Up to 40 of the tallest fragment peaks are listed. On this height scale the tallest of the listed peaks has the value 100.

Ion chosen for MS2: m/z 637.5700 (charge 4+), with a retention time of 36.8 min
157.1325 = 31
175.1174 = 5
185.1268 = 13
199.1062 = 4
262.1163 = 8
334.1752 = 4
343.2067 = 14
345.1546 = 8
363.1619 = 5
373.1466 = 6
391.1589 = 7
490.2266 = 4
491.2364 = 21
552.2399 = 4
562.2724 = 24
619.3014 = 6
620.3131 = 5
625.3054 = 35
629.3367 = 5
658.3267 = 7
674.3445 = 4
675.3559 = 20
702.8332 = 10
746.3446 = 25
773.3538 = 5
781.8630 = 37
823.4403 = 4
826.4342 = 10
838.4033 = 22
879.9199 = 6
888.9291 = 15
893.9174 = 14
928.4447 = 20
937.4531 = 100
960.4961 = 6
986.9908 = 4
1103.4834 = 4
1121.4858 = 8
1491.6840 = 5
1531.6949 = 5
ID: AIEGGFVPTLASSNNEHETHLPAR [0.99]
Formula: C110H171N33O37 | Monoisotopic mass: 2546.2514 Da | Precursor error: -0.2 ppm | Matched intensity: 72% | Cleavages seen: 12 of 23 | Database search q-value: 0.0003 | Neutral mass: 2546.251 Da | Order taken from the database: A1-I2, E3-F6, S13-E16, E18-L21, P22-A23
What each peak is: 157.1325: a2, 175.1174: y1, 185.1268: b2, 199.1062: internal PT, 262.1163: internal GGF, 343.2067: y3, 391.1589: internal EGGF, 625.3054: y17^3, 658.3267: y18^3, 674.3445: b7, 702.8332: y12^2, 746.3446: y13^2, 773.3538: y14-NH3^2, 781.8630: y14^2, 823.4403: y7, 838.4033: y15^2, 879.9199: y16-H2O^2, 888.9291: y16^2, 928.4447: y17-H2O^2, 937.4531: y17^2, 960.4961: y8, 986.9908: y18^2, 1491.6840: y13

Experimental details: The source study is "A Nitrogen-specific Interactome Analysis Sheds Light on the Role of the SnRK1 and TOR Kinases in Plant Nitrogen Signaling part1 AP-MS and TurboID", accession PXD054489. The biological material was derived from Arabidopsis thaliana. The digest was prepared with trypsin. The peptides were measured on Q Exactive.